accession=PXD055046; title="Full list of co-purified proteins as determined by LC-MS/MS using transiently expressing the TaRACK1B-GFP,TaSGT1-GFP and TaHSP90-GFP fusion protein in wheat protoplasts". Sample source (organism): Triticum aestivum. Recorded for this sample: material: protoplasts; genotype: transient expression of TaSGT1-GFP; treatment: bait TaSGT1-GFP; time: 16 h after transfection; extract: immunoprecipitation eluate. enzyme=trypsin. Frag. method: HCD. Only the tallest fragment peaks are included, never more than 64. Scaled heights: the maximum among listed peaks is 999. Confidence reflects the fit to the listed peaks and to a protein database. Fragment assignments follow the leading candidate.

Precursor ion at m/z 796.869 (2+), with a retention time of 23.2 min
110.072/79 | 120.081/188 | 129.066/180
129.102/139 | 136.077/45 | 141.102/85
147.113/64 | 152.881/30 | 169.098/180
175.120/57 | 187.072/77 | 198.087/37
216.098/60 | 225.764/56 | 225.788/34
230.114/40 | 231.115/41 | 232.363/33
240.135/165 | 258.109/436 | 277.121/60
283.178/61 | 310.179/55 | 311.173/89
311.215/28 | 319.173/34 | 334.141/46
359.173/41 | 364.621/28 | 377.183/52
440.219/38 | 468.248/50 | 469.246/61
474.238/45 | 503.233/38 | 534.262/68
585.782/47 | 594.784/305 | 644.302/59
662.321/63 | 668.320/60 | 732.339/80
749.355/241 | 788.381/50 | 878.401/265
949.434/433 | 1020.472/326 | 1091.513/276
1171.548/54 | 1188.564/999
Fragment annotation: [(175.120, "y1"), (319.173, "y3"), (534.262, "y5"), (662.321, "y6"), (749.355, "y7"), (878.401, "y8"), (949.434, "y9"), (1020.472, "y10"), (1091.513, "y11"), (1188.564, "y12"), (594.784, "y12++"), (668.320, "y13++"), (129.066, "b2"), (258.109, "b3"), (644.302, "b7"), (585.782, "y12-H2O++"), (230.114, "a3"), (141.102, "internal PA-CO"), (169.098, "internal PA"), (187.072, "internal GE"), (198.087, "internal SQ-H2O"), (216.098, "internal SQ"), (240.135, "internal PAA"), (277.121, "internal EF"), (311.173, "internal PAAA"), (334.141, "internal GEF"), (120.081, "immonium F")]
Top candidate: AGEFPAAAESQSQSGR 99%
PTMs: none
Formula: C65H101N21O26
Theoretical neutral mass: 1591.7227 Da
Bond coverage: 12 of 15
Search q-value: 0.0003
Residues the ladder does not order: A1-G2, S12-Q13, S14-G15